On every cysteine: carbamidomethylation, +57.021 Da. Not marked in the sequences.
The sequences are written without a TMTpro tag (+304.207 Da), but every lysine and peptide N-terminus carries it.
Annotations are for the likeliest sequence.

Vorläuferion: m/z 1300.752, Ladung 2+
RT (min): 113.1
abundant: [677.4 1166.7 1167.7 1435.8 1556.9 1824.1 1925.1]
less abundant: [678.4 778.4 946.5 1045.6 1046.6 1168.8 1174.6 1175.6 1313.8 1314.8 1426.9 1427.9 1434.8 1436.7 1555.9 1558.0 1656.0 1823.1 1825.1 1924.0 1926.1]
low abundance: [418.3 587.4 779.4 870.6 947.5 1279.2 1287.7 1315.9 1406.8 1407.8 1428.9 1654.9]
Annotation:
y5 587.4
y8 +ALV 870.6
y11 +PQA 1166.7
y12 +F 1313.8
y13 +L 1426.9
y14 +E 1555.9
y15 +V 1654.9
y17 +PA 1823.1
y18 +T 1924.0
b1 +I 418.3
b4 +SGD 677.4
b5 +T 778.4
b7 +PA 946.5
b8 +V 1045.6
b9 +E 1174.6
b10 +L 1287.7
b11 +F 1434.8
a11 1406.8
b4 isotope 678.4
b5 isotope 779.4
b7 isotope 947.5
b8 isotope 1046.6
Putative IDs: {"ISGDTPAVELFPQAALVLLVSR": "90%"}
Mods: only the fixed ones
Molecular formula: C113[13C]7H199N27[15N]2O34
Calculated mass: 2599.4910 Da
Intensity explained: 45%
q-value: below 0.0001
From protein: Uncharacterized protein (KY5_4675, A0A291QE07)
Residues: 133-154
Protein's organism: Streptomyces formicae
Order not fixed by the main ion series: S2-D4, P6-A7, P12-A14, A15-V17, L18-R22

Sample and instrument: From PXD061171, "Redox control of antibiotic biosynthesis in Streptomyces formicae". The sample analysed here came from Streptomyces formicae. Proteolysis was carried out with trypsin. Fragment spectra were generated by CID and measured on Orbitrap Eclipse. Expect fragment mass errors of up to 0.5 m/z.